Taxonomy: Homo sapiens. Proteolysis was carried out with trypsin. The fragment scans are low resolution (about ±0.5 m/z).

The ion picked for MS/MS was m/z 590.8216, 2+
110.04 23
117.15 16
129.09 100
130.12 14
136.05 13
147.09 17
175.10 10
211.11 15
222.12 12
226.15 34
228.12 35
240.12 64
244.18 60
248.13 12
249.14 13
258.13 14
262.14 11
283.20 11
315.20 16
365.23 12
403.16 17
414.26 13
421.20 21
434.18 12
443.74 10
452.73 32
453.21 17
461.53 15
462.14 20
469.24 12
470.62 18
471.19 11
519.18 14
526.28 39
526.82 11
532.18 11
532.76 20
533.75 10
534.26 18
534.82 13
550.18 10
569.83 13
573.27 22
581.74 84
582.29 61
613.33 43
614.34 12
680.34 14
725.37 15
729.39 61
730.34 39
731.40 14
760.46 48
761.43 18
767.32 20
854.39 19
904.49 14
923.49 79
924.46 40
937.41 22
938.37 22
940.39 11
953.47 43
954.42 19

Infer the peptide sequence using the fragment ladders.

Charge 2+ and m/z 590.8216 put the neutral mass of the precursor at 1179.629 Da.

y-ion series, C-terminus onward, starting at 19.018 (water plus a proton):
y1 147.09: +128.07 = K/Q
y2 244.18: +97.09 = P
y4 469.24: +225.06 = possibly K/Q + P
y5 526.28: +57.04 = G
y6 613.33: +87.05 = S
y7 760.46: +147.13 = F
y8 923.49: +163.03 = Y
The whole peptide (MH+) lies 257.15 above the last y ion, matching possibly A + W, or C(+57.02) + P, or E + K/Q, or R + T

For the b series, read from the N-terminus and start from a proton (1.007):
b2 258.13: +257.12 = possibly A + W, or C(+57.02) + P, or E + K/Q, or R + T
b3 421.20: +163.07 = Y
b 937.41: +516.21 = a gap of unknown composition
MH+ minus water minus the last b ion: 225.22 = possibly K/Q + P

These singly charged ions give only part of the sequence: <257.12>YFSG<225.06>P(K/Q).

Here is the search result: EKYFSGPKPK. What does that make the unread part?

Gap 257.12 -> EK (257.138)
Gap 225.06 -> PK (225.148)
Whole peptide: calculated 1179.629 Da, measured 1179.629.

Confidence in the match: confident, 98%
Annotation:
y1+ 147.09
y2+ 244.18
y4+ 469.24
y5+ 526.28
y6+ 613.33
y7+ 760.46
y8+ 923.49
b2+ 258.13
b3+ 421.20
b8+ 937.41
y1-H2O+ 129.09
y2-H2O+ 226.15
b2-H2O+ 240.12
b3-H2O+ 403.16
b4-H2O+ 550.18
precursor-H2O++ 581.74
imm Y 136.05
y6+ M+1 614.34
y7+ M+1 761.43
y8+ M+1 924.46